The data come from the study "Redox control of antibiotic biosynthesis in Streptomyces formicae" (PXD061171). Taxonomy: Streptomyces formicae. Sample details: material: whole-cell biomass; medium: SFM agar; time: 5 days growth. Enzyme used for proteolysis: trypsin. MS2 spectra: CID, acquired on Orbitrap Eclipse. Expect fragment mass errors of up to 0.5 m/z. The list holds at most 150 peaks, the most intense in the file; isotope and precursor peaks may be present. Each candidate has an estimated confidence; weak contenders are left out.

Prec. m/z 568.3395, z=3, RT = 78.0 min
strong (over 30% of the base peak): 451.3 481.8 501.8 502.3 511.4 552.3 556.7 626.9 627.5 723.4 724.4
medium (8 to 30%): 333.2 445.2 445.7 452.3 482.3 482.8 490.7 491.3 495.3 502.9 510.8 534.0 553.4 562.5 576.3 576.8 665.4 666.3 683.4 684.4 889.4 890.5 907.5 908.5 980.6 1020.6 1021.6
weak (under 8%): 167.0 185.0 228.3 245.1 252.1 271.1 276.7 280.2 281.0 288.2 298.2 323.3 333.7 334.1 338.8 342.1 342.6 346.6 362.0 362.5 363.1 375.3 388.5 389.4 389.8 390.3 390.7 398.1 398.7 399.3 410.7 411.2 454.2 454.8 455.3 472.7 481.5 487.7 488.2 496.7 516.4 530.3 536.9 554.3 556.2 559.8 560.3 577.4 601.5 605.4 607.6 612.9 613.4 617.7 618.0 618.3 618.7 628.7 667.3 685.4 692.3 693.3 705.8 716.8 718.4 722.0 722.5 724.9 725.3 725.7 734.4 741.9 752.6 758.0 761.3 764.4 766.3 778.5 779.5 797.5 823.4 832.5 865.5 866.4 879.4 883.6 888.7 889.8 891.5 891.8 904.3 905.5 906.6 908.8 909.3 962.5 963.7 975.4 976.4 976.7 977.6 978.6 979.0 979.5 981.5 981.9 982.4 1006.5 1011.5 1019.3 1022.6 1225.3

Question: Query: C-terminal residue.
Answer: That is lysine (K).

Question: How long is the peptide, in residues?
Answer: The peptide is 10 residues long.

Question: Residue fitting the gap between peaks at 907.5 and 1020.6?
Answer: The gap equals 113.1 and corresponds to leucine or isoleucine (L/I), which has a residue mass of 113.1.

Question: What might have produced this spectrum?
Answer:
* (tmtpro)-IAAYPSLMTK(tmtpro) - confident, 99%

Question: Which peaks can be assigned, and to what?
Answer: y1 (451.3), y2 (552.3), y3 (683.4), y6 (980.6), y6^2+ (491.3), b3 (560.3), b4 (723.4), b5^2+ (410.7), b6 (907.5), b6^2+ (454.2), b7 (1020.6), b7^2+ (510.8), b8^2+ (576.8), b9^2+ (626.9), y3-H2O (665.4), y4-H2O (778.5), y6-H2O^2+ (481.8), b6-H2O (889.4), b6-H2O^2+ (445.2), b7-H2O^2+ (501.8), a1 (390.3), precursor-H2O^3+ (562.5), y1 iso1 (452.3), y2 iso1 (553.4), y3 iso1 (684.4), y4-H2O iso1 (779.5)

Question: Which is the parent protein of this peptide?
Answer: Zinc carboxypeptidase (KY5_5133c, A0A291QEK4), residues 141 to 150.

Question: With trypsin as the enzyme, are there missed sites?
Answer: None were missed.

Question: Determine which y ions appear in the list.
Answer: y1, y2, y3 and y6.